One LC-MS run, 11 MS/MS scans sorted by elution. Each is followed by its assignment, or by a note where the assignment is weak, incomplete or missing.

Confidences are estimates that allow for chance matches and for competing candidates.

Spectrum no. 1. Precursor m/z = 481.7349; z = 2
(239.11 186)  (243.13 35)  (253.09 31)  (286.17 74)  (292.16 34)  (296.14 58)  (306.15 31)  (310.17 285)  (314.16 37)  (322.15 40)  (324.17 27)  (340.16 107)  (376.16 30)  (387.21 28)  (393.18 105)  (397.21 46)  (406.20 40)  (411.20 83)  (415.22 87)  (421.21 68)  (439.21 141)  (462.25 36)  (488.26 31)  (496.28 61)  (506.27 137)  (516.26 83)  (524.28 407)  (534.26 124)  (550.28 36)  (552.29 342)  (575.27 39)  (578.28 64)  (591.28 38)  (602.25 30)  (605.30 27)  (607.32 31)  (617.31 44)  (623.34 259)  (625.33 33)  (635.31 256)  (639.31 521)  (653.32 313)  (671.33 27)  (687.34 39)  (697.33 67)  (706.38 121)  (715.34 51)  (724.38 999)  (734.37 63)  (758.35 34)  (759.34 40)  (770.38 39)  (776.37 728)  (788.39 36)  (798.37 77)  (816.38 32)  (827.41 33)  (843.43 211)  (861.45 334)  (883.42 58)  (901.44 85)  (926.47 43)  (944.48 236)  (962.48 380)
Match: SVHDYVSR - 95%
Fragment matches:
(239.11 186) [?]  (243.13 35) [?]  (253.09 31) [?]  (286.17 74) [?]  (292.16 34) [?]  (296.14 58) [?]  (306.15 31) [b_3-H2O+]  (310.17 285) [?]  (314.16 37) [?]  (322.15 40) [?]  (324.17 27) [b_3+]  (340.16 107) [?]  (376.16 30) [?]  (387.21 28) [?]  (393.18 105) [?]  (397.21 46) [?]  (406.20 40) [?]  (411.20 83) [?]  (415.22 87) [?]  (421.21 68) [?]  (439.21 141) [?]  (462.25 36) [?]  (488.26 31) [?]  (496.28 61) [?]  (506.27 137) [y_4-H2O+]  (516.26 83) [?]  (524.28 407) [y_4+]  (534.26 124) [?]  (550.28 36) [?]  (552.29 342) [?]  (575.27 39) [?]  (578.28 64) [?]  (591.28 38) [?]  (602.25 30) [b_5+]  (605.30 27) [?]  (607.32 31) [?]  (617.31 44) [?]  (623.34 259) [?]  (625.33 33) [?]  (635.31 256) [?]  (639.31 521) [y_5+]  (653.32 313) [?]  (671.33 27) [?]  (687.34 39) [?]  (697.33 67) [?]  (706.38 121) [?]  (715.34 51) [?]  (724.38 999) [?]  (734.37 63) [?]  (758.35 34) [?]  (759.34 40) [y_6-NH3+]  (770.38 39) [?]  (776.37 728) [y_6+]  (788.39 36) [?]  (798.37 77) [?]  (816.38 32) [?]  (827.41 33) [?]  (843.43 211) [?]  (861.45 334) [?]  (883.42 58) [?]  (901.44 85) [?]  (926.47 43) [?]  (944.48 236) [?]  (962.48 380) [?]

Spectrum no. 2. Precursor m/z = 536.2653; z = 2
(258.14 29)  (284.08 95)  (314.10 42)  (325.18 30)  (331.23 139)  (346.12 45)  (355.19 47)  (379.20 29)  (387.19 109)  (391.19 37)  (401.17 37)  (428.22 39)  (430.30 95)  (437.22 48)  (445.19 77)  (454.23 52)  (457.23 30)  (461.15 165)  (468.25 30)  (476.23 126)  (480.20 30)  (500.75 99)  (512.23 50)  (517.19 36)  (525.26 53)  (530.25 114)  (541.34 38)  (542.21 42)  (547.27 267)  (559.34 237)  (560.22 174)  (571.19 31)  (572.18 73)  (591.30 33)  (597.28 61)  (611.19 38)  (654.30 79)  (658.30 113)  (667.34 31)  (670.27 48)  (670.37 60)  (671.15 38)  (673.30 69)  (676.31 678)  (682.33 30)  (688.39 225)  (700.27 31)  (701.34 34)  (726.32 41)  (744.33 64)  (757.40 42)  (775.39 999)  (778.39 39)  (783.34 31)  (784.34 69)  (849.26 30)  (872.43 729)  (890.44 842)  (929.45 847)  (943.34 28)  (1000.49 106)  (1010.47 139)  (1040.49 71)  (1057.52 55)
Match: AAGPVEAAEEK - 99%
Fragment matches:
(258.14 29) [y_2-H2O+]  (284.08 95) [?]  (314.10 42) [?]  (325.18 30) [internal-AGPV]  (331.23 139) [?]  (346.12 45) [?]  (355.19 47) [?]  (379.20 29) [?]  (387.19 109) [y_3-H2O+]  (391.19 37) [?]  (401.17 37) [internal-EAAE]  (428.22 39) [?]  (430.30 95) [?]  (437.22 48) [?]  (445.19 77) [?]  (454.23 52) [?]  (457.23 30) [?]  (461.15 165) [?]  (468.25 30) [?]  (476.23 126) [y_4+]  (480.20 30) [?]  (500.75 99) [y_10++]  (512.23 50) [?]  (517.19 36) [?]  (525.26 53) [b_6+]  (530.25 114) [?]  (541.34 38) [?]  (542.21 42) [?]  (547.27 267) [y_5+]  (559.34 237) [?]  (560.22 174) [?]  (571.19 31) [?]  (572.18 73) [?]  (591.30 33) [?]  (597.28 61) [internal-PVEAAE]  (611.19 38) [?]  (654.30 79) [?]  (658.30 113) [y_6-H2O+]  (667.34 31) [b_8+]  (670.27 48) [?]  (670.37 60) [?]  (671.15 38) [?]  (673.30 69) [?]  (676.31 678) [y_6+]  (682.33 30) [?]  (688.39 225) [?]  (700.27 31) [?]  (701.34 34) [?]  (726.32 41) [?]  (744.33 64) [?]  (757.40 42) [?]  (775.39 999) [?]  (778.39 39) [?]  (783.34 31) [?]  (784.34 69) [?]  (849.26 30) [?]  (872.43 729) [y_8+]  (890.44 842) [?]  (929.45 847) [y_9+]  (943.34 28) [?]  (1000.49 106) [y_10+]  (1010.47 139) [?]  (1040.49 71) [?]  (1057.52 55) [?]

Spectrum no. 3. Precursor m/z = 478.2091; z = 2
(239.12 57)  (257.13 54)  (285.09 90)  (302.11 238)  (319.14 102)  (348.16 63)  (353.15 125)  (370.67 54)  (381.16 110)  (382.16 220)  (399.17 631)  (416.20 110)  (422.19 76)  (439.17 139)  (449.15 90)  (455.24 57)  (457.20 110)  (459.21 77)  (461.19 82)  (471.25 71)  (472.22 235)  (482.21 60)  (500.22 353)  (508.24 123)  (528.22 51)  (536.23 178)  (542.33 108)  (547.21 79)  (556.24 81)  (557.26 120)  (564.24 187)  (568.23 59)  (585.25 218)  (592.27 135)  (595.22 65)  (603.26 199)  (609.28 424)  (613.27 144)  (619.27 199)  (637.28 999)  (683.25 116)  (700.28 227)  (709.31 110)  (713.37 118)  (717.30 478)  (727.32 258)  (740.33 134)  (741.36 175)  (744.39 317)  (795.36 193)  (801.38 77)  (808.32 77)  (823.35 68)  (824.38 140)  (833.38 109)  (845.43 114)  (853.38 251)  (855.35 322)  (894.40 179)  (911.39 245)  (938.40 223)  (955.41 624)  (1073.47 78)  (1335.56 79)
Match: THNFHWN - 95%
Fragment matches:
(239.12 57) [b_2+]  (257.13 54) [?]  (285.09 90) [?]  (302.11 238) [y_2-NH3+]  (319.14 102) [y_2+]  (348.16 63) [?]  (353.15 125) [b_3+]  (370.67 54) [?]  (381.16 110) [?]  (382.16 220) [?]  (399.17 631) [internal-HNF]  (416.20 110) [?]  (422.19 76) [?]  (439.17 139) [y_3-NH3+]  (449.15 90) [?]  (455.24 57) [?]  (457.20 110) [?]  (459.21 77) [?]  (461.19 82) [?]  (471.25 71) [?]  (472.22 235) [a_4+]  (482.21 60) [b_4-H2O+]  (500.22 353) [b_4+]  (508.24 123) [?]  (528.22 51) [?]  (536.23 178) [internal-HNFH]  (542.33 108) [?]  (547.21 79) [?]  (556.24 81) [?]  (557.26 120) [?]  (564.24 187) [?]  (568.23 59) [?]  (585.25 218) [y_4-H2O+]  (592.27 135) [?]  (595.22 65) [?]  (603.26 199) [y_4+]  (609.28 424) [a_5+]  (613.27 144) [?]  (619.27 199) [b_5-H2O+]  (637.28 999) [b_5+]  (683.25 116) [?]  (700.28 227) [y_5-NH3+]  (709.31 110) [?]  (713.37 118) [?]  (717.30 478) [y_5+]  (727.32 258) [?]  (740.33 134) [?]  (741.36 175) [?]  (744.39 317) [?]  (795.36 193) [a_6+]  (801.38 77) [?]  (808.32 77) [?]  (823.35 68) [b_6+]  (824.38 140) [?]  (833.38 109) [?]  (845.43 114) [?]  (853.38 251) [?]  (855.35 322) [?]  (894.40 179) [?]  (911.39 245) [?]  (938.40 223) [?]  (955.41 624) [parent+]  (1073.47 78) [?]  (1335.56 79) [?]

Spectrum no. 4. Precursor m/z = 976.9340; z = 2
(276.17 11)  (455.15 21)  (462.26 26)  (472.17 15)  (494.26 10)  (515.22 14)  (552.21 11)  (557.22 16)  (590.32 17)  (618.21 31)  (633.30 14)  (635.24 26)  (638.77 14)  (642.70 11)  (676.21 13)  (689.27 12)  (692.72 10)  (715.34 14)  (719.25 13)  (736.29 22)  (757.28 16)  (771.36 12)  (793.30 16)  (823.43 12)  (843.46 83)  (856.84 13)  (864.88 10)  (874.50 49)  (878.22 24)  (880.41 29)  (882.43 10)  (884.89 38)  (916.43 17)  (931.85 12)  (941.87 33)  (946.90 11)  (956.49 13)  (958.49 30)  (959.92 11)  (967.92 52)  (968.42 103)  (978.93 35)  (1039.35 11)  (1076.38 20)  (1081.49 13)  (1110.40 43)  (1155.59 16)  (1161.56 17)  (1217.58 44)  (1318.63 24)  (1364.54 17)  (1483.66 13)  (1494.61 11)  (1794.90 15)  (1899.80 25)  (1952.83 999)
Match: ANGNDYTGAEDPGVQSVTR at M+2 - 90%
Fragment matches:
(276.17 11) [y_2+]  (455.15 21) [b_5-NH3+]  (462.26 26) [y_4+]  (472.17 15) [b_5+]  (494.26 10) [?]  (515.22 14) [?]  (552.21 11) [?]  (557.22 16) [?]  (590.32 17) [y_5+]  (618.21 31) [b_6-NH3+]  (633.30 14) [?]  (635.24 26) [b_6+]  (638.77 14) [?]  (642.70 11) [?]  (676.21 13) [?]  (689.27 12) [?]  (692.72 10) [?]  (715.34 14) [?]  (719.25 13) [b_7-NH3+]  (736.29 22) [b_7+]  (757.28 16) [?]  (771.36 12) [?]  (793.30 16) [b_8+]  (823.43 12) [?]  (843.46 83) [y_8+]  (856.84 13) [?]  (864.88 10) [?]  (874.50 49) [?]  (878.22 24) [?]  (880.41 29) [?]  (882.43 10) [?]  (884.89 38) [?]  (916.43 17) [?]  (931.85 12) [?]  (941.87 33) [?]  (946.90 11) [?]  (956.49 13) [?]  (958.49 30) [y_9+]  (959.92 11) [?]  (967.92 52) [?]  (968.42 103) [?]  (978.93 35) [?]  (1039.35 11) [?]  (1076.38 20) [?]  (1081.49 13) [?]  (1110.40 43) [?]  (1155.59 16) [?]  (1161.56 17) [?]  (1217.58 44) [?]  (1318.63 24) [?]  (1364.54 17) [?]  (1483.66 13) [?]  (1494.61 11) [?]  (1794.90 15) [?]  (1899.80 25) [?]  (1952.83 999) [?]

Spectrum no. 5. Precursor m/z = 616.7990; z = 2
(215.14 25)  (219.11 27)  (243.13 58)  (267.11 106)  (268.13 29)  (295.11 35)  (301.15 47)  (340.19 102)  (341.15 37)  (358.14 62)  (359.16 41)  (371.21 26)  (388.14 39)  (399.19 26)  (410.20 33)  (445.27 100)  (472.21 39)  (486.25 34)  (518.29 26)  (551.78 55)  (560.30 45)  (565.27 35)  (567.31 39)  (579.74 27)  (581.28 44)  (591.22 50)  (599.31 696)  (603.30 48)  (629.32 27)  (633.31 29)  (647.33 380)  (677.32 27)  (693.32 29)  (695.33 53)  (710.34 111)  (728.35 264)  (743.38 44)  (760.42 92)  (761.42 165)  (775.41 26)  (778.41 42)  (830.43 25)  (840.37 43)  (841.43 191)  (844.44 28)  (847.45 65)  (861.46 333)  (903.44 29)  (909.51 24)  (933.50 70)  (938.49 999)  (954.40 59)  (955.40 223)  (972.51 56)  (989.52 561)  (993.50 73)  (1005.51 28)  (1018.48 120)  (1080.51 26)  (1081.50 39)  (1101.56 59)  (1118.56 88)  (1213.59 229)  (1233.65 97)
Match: MYPLEPGSNPK - 99%
Fragment matches:
(215.14 25) [?]  (219.11 27) [?]  (243.13 58) [?]  (267.11 106) [a_2+]  (268.13 29) [?]  (295.11 35) [b_2+]  (301.15 47) [?]  (340.19 102) [internal-PLE]  (341.15 37) [?]  (358.14 62) [?]  (359.16 41) [?]  (371.21 26) [?]  (388.14 39) [?]  (399.19 26) [?]  (410.20 33) [?]  (445.27 100) [?]  (472.21 39) [?]  (486.25 34) [?]  (518.29 26) [?]  (551.78 55) [?]  (560.30 45) [?]  (565.27 35) [?]  (567.31 39) [?]  (579.74 27) [?]  (581.28 44) [?]  (591.22 50) [?]  (599.31 696) [y_6+]  (603.30 48) [?]  (629.32 27) [?]  (633.31 29) [?]  (647.33 380) [?]  (677.32 27) [?]  (693.32 29) [?]  (695.33 53) [?]  (710.34 111) [y_7-H2O+]  (728.35 264) [y_7+]  (743.38 44) [?]  (760.42 92) [?]  (761.42 165) [?]  (775.41 26) [?]  (778.41 42) [?]  (830.43 25) [?]  (840.37 43) [?]  (841.43 191) [y_8+]  (844.44 28) [?]  (847.45 65) [?]  (861.46 333) [?]  (903.44 29) [?]  (909.51 24) [?]  (933.50 70) [?]  (938.49 999) [y_9+]  (954.40 59) [?]  (955.40 223) [?]  (972.51 56) [?]  (989.52 561) [?]  (993.50 73) [?]  (1005.51 28) [?]  (1018.48 120) [?]  (1080.51 26) [?]  (1081.50 39) [?]  (1101.56 59) [y_10+]  (1118.56 88) [?]  (1213.59 229) [?]  (1233.65 97) [?]

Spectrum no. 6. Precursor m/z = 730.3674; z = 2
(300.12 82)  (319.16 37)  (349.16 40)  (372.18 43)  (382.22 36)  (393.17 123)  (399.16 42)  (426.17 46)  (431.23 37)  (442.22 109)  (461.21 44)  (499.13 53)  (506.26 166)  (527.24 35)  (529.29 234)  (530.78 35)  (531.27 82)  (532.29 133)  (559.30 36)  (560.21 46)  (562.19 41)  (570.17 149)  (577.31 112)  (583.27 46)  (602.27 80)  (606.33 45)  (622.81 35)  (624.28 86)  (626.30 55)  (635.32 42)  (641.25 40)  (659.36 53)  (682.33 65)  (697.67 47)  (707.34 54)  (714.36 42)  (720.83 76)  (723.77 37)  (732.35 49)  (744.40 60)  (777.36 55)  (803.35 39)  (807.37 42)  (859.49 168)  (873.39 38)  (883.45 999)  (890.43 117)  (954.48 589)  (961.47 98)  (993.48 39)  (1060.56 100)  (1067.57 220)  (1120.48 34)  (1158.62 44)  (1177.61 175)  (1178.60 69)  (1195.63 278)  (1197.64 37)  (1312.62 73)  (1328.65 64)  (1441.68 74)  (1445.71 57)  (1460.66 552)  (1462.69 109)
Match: TYQIAPEQPLGDK - 99%
Fragment matches:
(300.12 82) [?]  (319.16 37) [y_3+]  (349.16 40) [?]  (372.18 43) [?]  (382.22 36) [?]  (393.17 123) [b_3+]  (399.16 42) [?]  (426.17 46) [?]  (431.23 37) [?]  (442.22 109) [?]  (461.21 44) [?]  (499.13 53) [?]  (506.26 166) [b_4+]  (527.24 35) [?]  (529.29 234) [y_5+]  (530.78 35) [?]  (531.27 82) [?]  (532.29 133) [?]  (559.30 36) [?]  (560.21 46) [?]  (562.19 41) [?]  (570.17 149) [?]  (577.31 112) [?]  (583.27 46) [?]  (602.27 80) [?]  (606.33 45) [?]  (622.81 35) [?]  (624.28 86) [?]  (626.30 55) [?]  (635.32 42) [?]  (641.25 40) [?]  (659.36 53) [?]  (682.33 65) [?]  (697.67 47) [?]  (707.34 54) [?]  (714.36 42) [?]  (720.83 76) [?]  (723.77 37) [?]  (732.35 49) [?]  (744.40 60) [?]  (777.36 55) [?]  (803.35 39) [?]  (807.37 42) [?]  (859.49 168) [?]  (873.39 38) [?]  (883.45 999) [y_8+]  (890.43 117) [?]  (954.48 589) [y_9+]  (961.47 98) [?]  (993.48 39) [?]  (1060.56 100) [?]  (1067.57 220) [y_10+]  (1120.48 34) [?]  (1158.62 44) [?]  (1177.61 175) [y_11-H2O+]  (1178.60 69) [y_11-NH3+]  (1195.63 278) [y_11+]  (1197.64 37) [?]  (1312.62 73) [?]  (1328.65 64) [?]  (1441.68 74) [?]  (1445.71 57) [?]  (1460.66 552) [?]  (1462.69 109) [?]

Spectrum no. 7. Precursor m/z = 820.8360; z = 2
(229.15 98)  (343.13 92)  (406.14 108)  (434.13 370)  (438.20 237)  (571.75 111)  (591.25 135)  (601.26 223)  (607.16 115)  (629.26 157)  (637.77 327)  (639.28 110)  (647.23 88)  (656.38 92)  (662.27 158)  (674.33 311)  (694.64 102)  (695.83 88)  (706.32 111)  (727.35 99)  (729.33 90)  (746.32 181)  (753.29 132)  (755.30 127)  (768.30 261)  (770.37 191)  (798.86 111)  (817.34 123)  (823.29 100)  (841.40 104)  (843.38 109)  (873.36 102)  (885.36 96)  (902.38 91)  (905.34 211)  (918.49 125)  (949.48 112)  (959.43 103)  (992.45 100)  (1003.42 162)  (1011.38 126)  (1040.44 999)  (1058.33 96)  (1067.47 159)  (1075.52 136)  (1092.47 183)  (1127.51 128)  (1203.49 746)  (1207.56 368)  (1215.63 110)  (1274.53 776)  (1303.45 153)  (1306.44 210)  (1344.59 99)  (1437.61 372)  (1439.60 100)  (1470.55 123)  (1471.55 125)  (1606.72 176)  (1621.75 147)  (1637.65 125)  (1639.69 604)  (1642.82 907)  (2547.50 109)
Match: SGEC[Carbamidomethyl]PPPDTVYAYAN - 60%
Fragment matches:
(229.15 98) [?]  (343.13 92) [?]  (406.14 108) [?]  (434.13 370) [b_4+]  (438.20 237) [y_4+]  (571.75 111) [?]  (591.25 135) [?]  (601.26 223) [y_5+]  (607.16 115) [?]  (629.26 157) [?]  (637.77 327) [?]  (639.28 110) [?]  (647.23 88) [?]  (656.38 92) [?]  (662.27 158) [?]  (674.33 311) [?]  (694.64 102) [?]  (695.83 88) [?]  (706.32 111) [?]  (727.35 99) [?]  (729.33 90) [?]  (746.32 181) [?]  (753.29 132) [?]  (755.30 127) [?]  (768.30 261) [?]  (770.37 191) [?]  (798.86 111) [?]  (817.34 123) [?]  (823.29 100) [?]  (841.40 104) [?]  (843.38 109) [?]  (873.36 102) [?]  (885.36 96) [?]  (902.38 91) [?]  (905.34 211) [?]  (918.49 125) [?]  (949.48 112) [?]  (959.43 103) [?]  (992.45 100) [?]  (1003.42 162) [?]  (1011.38 126) [?]  (1040.44 999) [b_10+]  (1058.33 96) [?]  (1067.47 159) [?]  (1075.52 136) [?]  (1092.47 183) [?]  (1127.51 128) [?]  (1203.49 746) [b_11+]  (1207.56 368) [y_11+]  (1215.63 110) [?]  (1274.53 776) [b_12+]  (1303.45 153) [?]  (1306.44 210) [?]  (1344.59 99) [?]  (1437.61 372) [b_13+]  (1439.60 100) [?]  (1470.55 123) [?]  (1471.55 125) [?]  (1606.72 176) [?]  (1621.75 147) [?]  (1637.65 125) [?]  (1639.69 604) [?]  (1642.82 907) [?]  (2547.50 109) [?]

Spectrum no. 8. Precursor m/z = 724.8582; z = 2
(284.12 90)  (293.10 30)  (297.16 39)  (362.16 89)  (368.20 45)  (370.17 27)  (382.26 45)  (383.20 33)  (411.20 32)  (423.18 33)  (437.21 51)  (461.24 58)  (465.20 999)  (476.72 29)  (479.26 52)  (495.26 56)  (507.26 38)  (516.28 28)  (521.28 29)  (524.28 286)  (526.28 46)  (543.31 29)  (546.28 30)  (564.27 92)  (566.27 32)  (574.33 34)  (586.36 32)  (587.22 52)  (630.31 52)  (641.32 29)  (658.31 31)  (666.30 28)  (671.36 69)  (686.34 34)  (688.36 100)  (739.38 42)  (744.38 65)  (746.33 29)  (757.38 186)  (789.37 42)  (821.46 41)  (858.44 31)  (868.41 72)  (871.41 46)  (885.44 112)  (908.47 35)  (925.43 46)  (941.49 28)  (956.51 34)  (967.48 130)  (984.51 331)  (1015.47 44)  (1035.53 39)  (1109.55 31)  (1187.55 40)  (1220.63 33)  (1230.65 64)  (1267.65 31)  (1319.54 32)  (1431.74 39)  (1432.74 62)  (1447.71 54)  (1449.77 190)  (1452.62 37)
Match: INPAGAPTYVPGEY - 55%
Fragment matches:
(284.12 90) [internal-PGE]  (293.10 30) [?]  (297.16 39) [internal-PAGA]  (362.16 89) [?]  (368.20 45) [?]  (370.17 27) [?]  (382.26 45) [?]  (383.20 33) [?]  (411.20 32) [?]  (423.18 33) [?]  (437.21 51) [?]  (461.24 58) [internal-PTYV]  (465.20 999) [y_4+]  (476.72 29) [?]  (479.26 52) [?]  (495.26 56) [?]  (507.26 38) [b_6-NH3+]  (516.28 28) [?]  (521.28 29) [?]  (524.28 286) [b_6+]  (526.28 46) [?]  (543.31 29) [?]  (546.28 30) [?]  (564.27 92) [y_5+]  (566.27 32) [?]  (574.33 34) [?]  (586.36 32) [?]  (587.22 52) [?]  (630.31 52) [?]  (641.32 29) [?]  (658.31 31) [?]  (666.30 28) [?]  (671.36 69) [?]  (686.34 34) [?]  (688.36 100) [?]  (739.38 42) [?]  (744.38 65) [?]  (746.33 29) [?]  (757.38 186) [?]  (789.37 42) [?]  (821.46 41) [?]  (858.44 31) [?]  (868.41 72) [b_9-NH3+]  (871.41 46) [?]  (885.44 112) [b_9+]  (908.47 35) [?]  (925.43 46) [y_8+]  (941.49 28) [?]  (956.51 34) [a_10+]  (967.48 130) [b_10-NH3+]  (984.51 331) [b_10+]  (1015.47 44) [?]  (1035.53 39) [?]  (1109.55 31) [?]  (1187.55 40) [?]  (1220.63 33) [?]  (1230.65 64) [?]  (1267.65 31) [b_13+]  (1319.54 32) [?]  (1431.74 39) [?]  (1432.74 62) [?]  (1447.71 54) [?]  (1449.77 190) [?]  (1452.62 37) [?]

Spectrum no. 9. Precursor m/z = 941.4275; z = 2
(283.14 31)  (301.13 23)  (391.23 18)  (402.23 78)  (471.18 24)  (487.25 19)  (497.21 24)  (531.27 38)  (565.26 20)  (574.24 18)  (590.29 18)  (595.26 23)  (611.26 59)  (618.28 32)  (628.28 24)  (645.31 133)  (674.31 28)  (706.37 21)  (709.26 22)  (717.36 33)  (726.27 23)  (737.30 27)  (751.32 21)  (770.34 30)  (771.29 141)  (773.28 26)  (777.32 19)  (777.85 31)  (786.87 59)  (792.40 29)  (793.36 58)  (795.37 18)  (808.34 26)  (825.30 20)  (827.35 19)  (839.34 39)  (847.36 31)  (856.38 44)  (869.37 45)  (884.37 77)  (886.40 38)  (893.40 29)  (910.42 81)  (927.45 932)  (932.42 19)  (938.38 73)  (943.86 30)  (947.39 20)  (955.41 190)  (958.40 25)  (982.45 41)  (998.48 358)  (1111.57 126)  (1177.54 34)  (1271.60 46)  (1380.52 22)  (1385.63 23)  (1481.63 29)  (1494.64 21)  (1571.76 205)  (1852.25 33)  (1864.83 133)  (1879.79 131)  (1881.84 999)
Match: FYWNC[Carbamidomethyl]LAPNAGGEPTGK - 99%
Fragment matches:
(283.14 31) [a_2+]  (301.13 23) [internal-WN]  (391.23 18) [?]  (402.23 78) [y_4+]  (471.18 24) [?]  (487.25 19) [?]  (497.21 24) [b_3+]  (531.27 38) [y_5+]  (565.26 20) [?]  (574.24 18) [internal-WNC[Carbamidomethyl]L]  (590.29 18) [?]  (595.26 23) [?]  (611.26 59) [b_4+]  (618.28 32) [?]  (628.28 24) [y_7-NH3+]  (645.31 133) [y_7+]  (674.31 28) [?]  (706.37 21) [?]  (709.26 22) [?]  (717.36 33) [?]  (726.27 23) [?]  (737.30 27) [?]  (751.32 21) [?]  (770.34 30) [?]  (771.29 141) [b_5+]  (773.28 26) [?]  (777.32 19) [?]  (777.85 31) [y_15-NH3++]  (786.87 59) [?]  (792.40 29) [?]  (793.36 58) [?]  (795.37 18) [?]  (808.34 26) [?]  (825.30 20) [?]  (827.35 19) [?]  (839.34 39) [?]  (847.36 31) [?]  (856.38 44) [a_6+]  (869.37 45) [?]  (884.37 77) [b_6+]  (886.40 38) [?]  (893.40 29) [?]  (910.42 81) [y_10-NH3+]  (927.45 932) [y_10+]  (932.42 19) [parent-H2O++]  (938.38 73) [b_7-NH3+]  (943.86 30) [?]  (947.39 20) [?]  (955.41 190) [b_7+]  (958.40 25) [?]  (982.45 41) [?]  (998.48 358) [y_11+]  (1111.57 126) [y_12+]  (1177.54 34) [?]  (1271.60 46) [y_13+]  (1380.52 22) [?]  (1385.63 23) [y_14+]  (1481.63 29) [?]  (1494.64 21) [?]  (1571.76 205) [?]  (1852.25 33) [?]  (1864.83 133) [?]  (1879.79 131) [?]  (1881.84 999) [parent+]

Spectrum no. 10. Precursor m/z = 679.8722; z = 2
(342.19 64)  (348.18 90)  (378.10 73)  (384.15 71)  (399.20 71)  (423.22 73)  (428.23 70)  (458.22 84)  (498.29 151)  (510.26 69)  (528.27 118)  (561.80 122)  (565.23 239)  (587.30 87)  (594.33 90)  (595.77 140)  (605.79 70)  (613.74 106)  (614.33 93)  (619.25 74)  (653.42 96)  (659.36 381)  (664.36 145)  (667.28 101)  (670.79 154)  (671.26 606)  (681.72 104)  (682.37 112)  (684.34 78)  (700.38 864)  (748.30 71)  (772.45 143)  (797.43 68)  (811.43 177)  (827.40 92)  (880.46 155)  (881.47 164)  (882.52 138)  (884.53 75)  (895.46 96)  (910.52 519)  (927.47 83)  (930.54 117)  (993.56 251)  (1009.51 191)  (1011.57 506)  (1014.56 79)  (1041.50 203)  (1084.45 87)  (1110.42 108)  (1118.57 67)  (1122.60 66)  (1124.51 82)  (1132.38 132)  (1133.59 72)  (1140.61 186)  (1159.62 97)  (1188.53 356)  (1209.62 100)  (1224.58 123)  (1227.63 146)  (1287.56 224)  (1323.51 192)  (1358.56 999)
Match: LSEKELPLTESL - 99%
Fragment matches:
(342.19 64) [b_6-NH3++]  (348.18 90) [y_3+]  (378.10 73) [?]  (384.15 71) [?]  (399.20 71) [?]  (423.22 73) [?]  (428.23 70) [?]  (458.22 84) [?]  (498.29 151) [?]  (510.26 69) [?]  (528.27 118) [internal-PLTES]  (561.80 122) [b_10-H2O++]  (565.23 239) [?]  (587.30 87) [b_5+]  (594.33 90) [?]  (595.77 140) [?]  (605.79 70) [?]  (613.74 106) [?]  (614.33 93) [b_11++]  (619.25 74) [?]  (653.42 96) [?]  (659.36 381) [y_6+]  (664.36 145) [?]  (667.28 101) [?]  (670.79 154) [?]  (671.26 606) [?]  (681.72 104) [?]  (682.37 112) [b_6-H2O+]  (684.34 78) [?]  (700.38 864) [b_6+]  (748.30 71) [?]  (772.45 143) [y_7+]  (797.43 68) [b_7+]  (811.43 177) [?]  (827.40 92) [?]  (880.46 155) [?]  (881.47 164) [?]  (882.52 138) [a_8+]  (884.53 75) [?]  (895.46 96) [?]  (910.52 519) [b_8+]  (927.47 83) [?]  (930.54 117) [?]  (993.56 251) [b_9-H2O+]  (1009.51 191) [?]  (1011.57 506) [b_9+]  (1014.56 79) [?]  (1041.50 203) [?]  (1084.45 87) [?]  (1110.42 108) [?]  (1118.57 67) [?]  (1122.60 66) [b_10-H2O+]  (1124.51 82) [?]  (1132.38 132) [?]  (1133.59 72) [?]  (1140.61 186) [b_10+]  (1159.62 97) [?]  (1188.53 356) [?]  (1209.62 100) [b_11-H2O+]  (1224.58 123) [?]  (1227.63 146) [b_11+]  (1287.56 224) [?]  (1323.51 192) [?]  (1358.56 999) [?]

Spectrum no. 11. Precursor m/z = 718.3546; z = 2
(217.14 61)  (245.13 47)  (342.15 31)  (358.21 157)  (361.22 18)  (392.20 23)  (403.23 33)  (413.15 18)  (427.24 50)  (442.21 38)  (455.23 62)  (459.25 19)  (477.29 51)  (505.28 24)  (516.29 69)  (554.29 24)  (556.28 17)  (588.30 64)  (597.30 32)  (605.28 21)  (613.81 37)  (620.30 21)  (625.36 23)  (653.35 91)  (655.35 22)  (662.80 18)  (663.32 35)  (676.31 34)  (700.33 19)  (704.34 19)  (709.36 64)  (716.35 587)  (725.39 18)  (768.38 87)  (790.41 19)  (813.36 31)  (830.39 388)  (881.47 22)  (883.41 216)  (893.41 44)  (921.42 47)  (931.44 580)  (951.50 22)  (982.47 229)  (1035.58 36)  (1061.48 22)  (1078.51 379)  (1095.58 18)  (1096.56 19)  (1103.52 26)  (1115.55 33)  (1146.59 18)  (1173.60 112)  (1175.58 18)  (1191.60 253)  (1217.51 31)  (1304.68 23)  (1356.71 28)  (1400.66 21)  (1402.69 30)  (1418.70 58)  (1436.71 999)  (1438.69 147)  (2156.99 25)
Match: MLLFTNPTDVER - 90%
Fragment matches:
(217.14 61) [?]  (245.13 47) [b_2+]  (342.15 31) [?]  (358.21 157) [b_3+]  (361.22 18) [?]  (392.20 23) [?]  (403.23 33) [y_3+]  (413.15 18) [?]  (427.24 50) [?]  (442.21 38) [?]  (455.23 62) [?]  (459.25 19) [?]  (477.29 51) [?]  (505.28 24) [b_4+]  (516.29 69) [?]  (554.29 24) [?]  (556.28 17) [?]  (588.30 64) [?]  (597.30 32) [?]  (605.28 21) [?]  (613.81 37) [?]  (620.30 21) [?]  (625.36 23) [?]  (653.35 91) [?]  (655.35 22) [?]  (662.80 18) [?]  (663.32 35) [?]  (676.31 34) [?]  (700.33 19) [?]  (704.34 19) [?]  (709.36 64) [parent-H2O++]  (716.35 587) [y_6+]  (725.39 18) [?]  (768.38 87) [?]  (790.41 19) [?]  (813.36 31) [y_7-NH3+]  (830.39 388) [y_7+]  (881.47 22) [?]  (883.41 216) [?]  (893.41 44) [?]  (921.42 47) [?]  (931.44 580) [y_8+]  (951.50 22) [?]  (982.47 229) [?]  (1035.58 36) [?]  (1061.48 22) [y_9-NH3+]  (1078.51 379) [y_9+]  (1095.58 18) [?]  (1096.56 19) [?]  (1103.52 26) [?]  (1115.55 33) [b_10-NH3+]  (1146.59 18) [?]  (1173.60 112) [?]  (1175.58 18) [?]  (1191.60 253) [y_10+]  (1217.51 31) [?]  (1304.68 23) [y_11+]  (1356.71 28) [?]  (1400.66 21) [?]  (1402.69 30) [?]  (1418.70 58) [?]  (1436.71 999) [?]  (1438.69 147) [?]  (2156.99 25) [?]

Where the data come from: The enzyme used for digestion was trypsin. The mass spectrometer used for acquisition was timsTOF Pro.